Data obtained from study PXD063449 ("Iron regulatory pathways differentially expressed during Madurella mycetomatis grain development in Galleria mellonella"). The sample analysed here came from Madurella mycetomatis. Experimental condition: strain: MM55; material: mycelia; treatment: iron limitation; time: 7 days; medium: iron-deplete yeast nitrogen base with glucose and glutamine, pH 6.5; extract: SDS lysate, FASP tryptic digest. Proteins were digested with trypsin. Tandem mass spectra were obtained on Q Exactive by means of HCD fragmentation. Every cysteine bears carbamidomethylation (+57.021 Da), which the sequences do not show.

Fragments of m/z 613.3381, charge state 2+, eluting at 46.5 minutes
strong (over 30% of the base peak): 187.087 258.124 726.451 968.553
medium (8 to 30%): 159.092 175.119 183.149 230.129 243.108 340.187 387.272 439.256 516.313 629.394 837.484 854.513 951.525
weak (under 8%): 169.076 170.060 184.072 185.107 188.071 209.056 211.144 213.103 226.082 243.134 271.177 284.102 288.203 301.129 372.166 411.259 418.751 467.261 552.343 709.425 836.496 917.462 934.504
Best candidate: AWNQPIEVIR
Confidence in the match: almost certain
Competing matches: n/a
Modified residues: none; Theoretical neutral mass: 1224.6615 Da; Error: +0.1 ppm; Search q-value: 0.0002; Species: Madurella mycetomatis; Measured neutral mass: 1224.662 Da; Peptide ends: one end was not made by the enzyme; Residues the ladder does not order: A1-W2
Fragment matches:
726.45 y6
968.55 y8
258.12 b2
230.13 a2
175.12 y1
340.19 int(PIE)
159.09 imm W
951.53 y8-NH3
387.27 y3
516.31 y4
439.26 int(PIEV)
837.48 y7-NH3
854.51 y7
629.39 y5
183.15 int(PI-CO)
243.11 int(NQ)
372.17 b3
288.20 y2
211.14 int(PI)
271.18 y2-NH3
709.43 y6-NH3
301.13 int(WN)
836.50 y7-H2O
243.13 int(IE)
418.75 y7-H2O++
552.34 int(PIEVI)